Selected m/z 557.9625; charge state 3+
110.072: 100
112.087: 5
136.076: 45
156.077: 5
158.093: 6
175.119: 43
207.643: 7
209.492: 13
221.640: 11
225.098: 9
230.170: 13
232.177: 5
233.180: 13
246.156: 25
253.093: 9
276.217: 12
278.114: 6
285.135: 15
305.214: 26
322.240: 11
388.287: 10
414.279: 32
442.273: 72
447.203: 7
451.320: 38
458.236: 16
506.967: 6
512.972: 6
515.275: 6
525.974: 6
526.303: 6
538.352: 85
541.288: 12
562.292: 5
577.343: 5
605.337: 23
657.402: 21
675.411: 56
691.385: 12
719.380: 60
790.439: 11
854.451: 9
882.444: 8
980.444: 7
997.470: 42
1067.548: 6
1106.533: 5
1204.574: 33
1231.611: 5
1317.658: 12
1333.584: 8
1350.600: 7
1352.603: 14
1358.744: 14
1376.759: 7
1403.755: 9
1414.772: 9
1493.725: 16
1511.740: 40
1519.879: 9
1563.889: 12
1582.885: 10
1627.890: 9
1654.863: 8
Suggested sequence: (tmtpro)-HYNYDHSK(tmtpro)
Confidence in the match: 99%
Not ruled out: none
Elemental formula: C63[13C]14H112N16[15N]4O21; Cleavages seen: 7 of 7; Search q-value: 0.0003; Organism: Python bivittatus
Assigned peaks:
- 110.072: H immonium
- 136.076: Y immonium
- 221.640: b1++
- 225.098: internal HS
- 253.093: internal DH
- 278.114: internal YN
- 305.214: whole tag
- 414.279: a1+
- 442.273: b1+
- 451.320: y1+
- 538.352: y2+
- 577.343: a2+
- 605.337: b2+
- 657.402: y3-H2O+
- 675.411: y3+
- 691.385: a3+
- 719.380: b3+
- 790.439: y4+
- 854.451: a4+
- 882.444: b4+
- 980.444: b5-NH3+
- 997.470: b5+
- 1067.548: y6+

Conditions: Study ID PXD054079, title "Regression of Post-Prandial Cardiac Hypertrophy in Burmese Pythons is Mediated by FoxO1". Species of origin: Python bivittatus. Recorded for this sample: material: heart ventricle tissue; mixed: pooled feeding timepoints (TMT multiplex). Proteolytic enzyme: trypsin. The experiment used Q Exactive HF-X as its mass spectrometer. Multiply charged fragments may be listed at their singly charged m/z, since the data were charge-deconvoluted.